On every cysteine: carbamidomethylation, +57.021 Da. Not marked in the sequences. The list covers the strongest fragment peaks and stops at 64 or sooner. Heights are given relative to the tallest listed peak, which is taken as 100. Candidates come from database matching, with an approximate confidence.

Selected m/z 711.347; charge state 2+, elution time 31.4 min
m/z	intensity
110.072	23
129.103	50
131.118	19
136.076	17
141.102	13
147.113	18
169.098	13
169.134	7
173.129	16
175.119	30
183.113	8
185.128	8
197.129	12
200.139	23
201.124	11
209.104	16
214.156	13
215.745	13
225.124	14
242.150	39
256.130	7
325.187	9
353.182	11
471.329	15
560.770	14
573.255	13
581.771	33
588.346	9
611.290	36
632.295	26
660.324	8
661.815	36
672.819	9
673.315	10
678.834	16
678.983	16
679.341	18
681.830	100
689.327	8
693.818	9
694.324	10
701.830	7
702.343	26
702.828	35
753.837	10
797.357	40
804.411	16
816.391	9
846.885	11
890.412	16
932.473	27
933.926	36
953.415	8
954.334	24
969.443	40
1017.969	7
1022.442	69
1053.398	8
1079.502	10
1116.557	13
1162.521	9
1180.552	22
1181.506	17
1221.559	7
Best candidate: LQTM(+15.99)GAAQESELK, fairly high
Mods: oxidation on M4 | Chemical formula: C58H100N16O23S | Bonds covered: 7 of 12 | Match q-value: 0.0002 | Protein: Elongation factor 3 (Esi_0084_0061, D7G7M2) | Location: 1159-1171 | Organism: Ectocarpus siliculosus | Measured neutral mass: 1420.679 Da | Residues whose order the peaks leave open: L1-Q2, G5-A6, Q8-E11
Peak labels:
129.103 → y1-H2O
147.113 → y1
214.156 → a2
225.124 → b2-NH3
242.150 → b2
325.187 → b3-H2O
581.771 → y11-H2O^2
689.327 → b7
702.343 → parent-H2O^2
702.828 → parent-NH3^2
804.411 → y7
932.473 → y9
1079.502 → y10
1116.557 → y11-CH4SO
1162.521 → b11
1180.552 → y11

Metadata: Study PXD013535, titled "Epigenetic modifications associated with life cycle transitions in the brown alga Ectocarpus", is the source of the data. Sample species: Ectocarpus siliculosus. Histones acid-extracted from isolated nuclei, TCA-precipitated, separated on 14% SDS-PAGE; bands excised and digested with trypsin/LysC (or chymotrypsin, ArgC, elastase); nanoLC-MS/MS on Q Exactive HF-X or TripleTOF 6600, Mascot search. Experimental condition: strain: Ec32; material: histones from isolated nuclei; extract: acid-extracted histones, SDS-PAGE gel band, protease digest. Proteins were subjected to digestion with trypsin. Instrument = Q Exactive HF-X; fragmentation = HCD.